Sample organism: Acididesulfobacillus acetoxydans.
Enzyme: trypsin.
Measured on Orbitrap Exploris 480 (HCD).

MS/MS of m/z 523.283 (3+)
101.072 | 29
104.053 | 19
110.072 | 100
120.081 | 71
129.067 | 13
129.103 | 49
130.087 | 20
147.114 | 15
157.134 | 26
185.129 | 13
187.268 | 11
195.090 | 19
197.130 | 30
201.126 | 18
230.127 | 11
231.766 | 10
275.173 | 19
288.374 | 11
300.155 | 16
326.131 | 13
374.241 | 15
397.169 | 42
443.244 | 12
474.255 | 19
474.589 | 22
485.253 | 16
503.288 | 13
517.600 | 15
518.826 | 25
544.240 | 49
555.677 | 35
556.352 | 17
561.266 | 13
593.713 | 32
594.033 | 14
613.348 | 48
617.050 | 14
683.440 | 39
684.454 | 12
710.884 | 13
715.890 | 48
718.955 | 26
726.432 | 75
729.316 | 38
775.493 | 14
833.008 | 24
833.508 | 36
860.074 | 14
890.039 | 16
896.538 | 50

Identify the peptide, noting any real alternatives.
HGMAFQGLLKRYF (99%)

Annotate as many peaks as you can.
Imm-H = 110.072; y5 = 726.432; Imm-F = 120.081; y7 = 896.538; b5 = 544.240; y4 = 613.348; y12(2+) = 715.890; b4 = 397.169; b7 = 729.316; Imm-Q = 101.072; b2 = 195.090; Imm-M = 104.053; y3 = 485.253; prec-17(3+) = 517.600; b3 = 326.131

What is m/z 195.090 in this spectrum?
m/z: 195.090 | Ion: b2 | Description: the first 2 residues (HG), charge 1+

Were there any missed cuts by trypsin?
n = 2; after K10 and R11.